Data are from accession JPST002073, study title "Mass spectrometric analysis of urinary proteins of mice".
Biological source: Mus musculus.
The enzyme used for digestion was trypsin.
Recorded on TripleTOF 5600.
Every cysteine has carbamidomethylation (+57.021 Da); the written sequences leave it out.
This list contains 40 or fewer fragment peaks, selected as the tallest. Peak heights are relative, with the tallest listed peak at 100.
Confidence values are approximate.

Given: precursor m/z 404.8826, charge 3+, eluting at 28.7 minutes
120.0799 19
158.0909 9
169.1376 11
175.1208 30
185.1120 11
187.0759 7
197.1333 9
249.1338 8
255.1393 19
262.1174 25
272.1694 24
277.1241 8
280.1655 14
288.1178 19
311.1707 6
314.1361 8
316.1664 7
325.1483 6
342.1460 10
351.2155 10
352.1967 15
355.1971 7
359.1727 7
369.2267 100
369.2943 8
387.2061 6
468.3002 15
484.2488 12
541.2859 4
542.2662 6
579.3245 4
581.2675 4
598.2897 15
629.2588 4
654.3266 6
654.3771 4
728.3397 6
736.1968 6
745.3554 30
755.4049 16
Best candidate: FNPVTGEVPPR
Estimated probability: 99%
Modifications: none
Monoisotopic mass: 1211.6299 Da
Mass error: -3.2 ppm
Bonds covered: 7 of 10
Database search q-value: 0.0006
Measured neutral mass: 1211.626 Da
Stretches of unproven order: F1-N2, T5-E7
Ion assignments: imm. F = 120.0799, y1-NH3 = 158.0909, y1 = 175.1208, b2 = 262.1174, y2 = 272.1694, internal-TGE = 288.1178, internal-NPV = 311.1707, b3-NH3 = 342.1460, y3-H2O = 351.2155, y3-NH3 = 352.1967, internal-PVTG = 355.1971, b3 = 359.1727, y3 = 369.2267, y4 = 468.3002, b5-H2O = 541.2859, b5-NH3 = 542.2662, y5-H2O = 579.3245, b6-H2O = 598.2897, b7 = 745.3554, y7 = 755.4049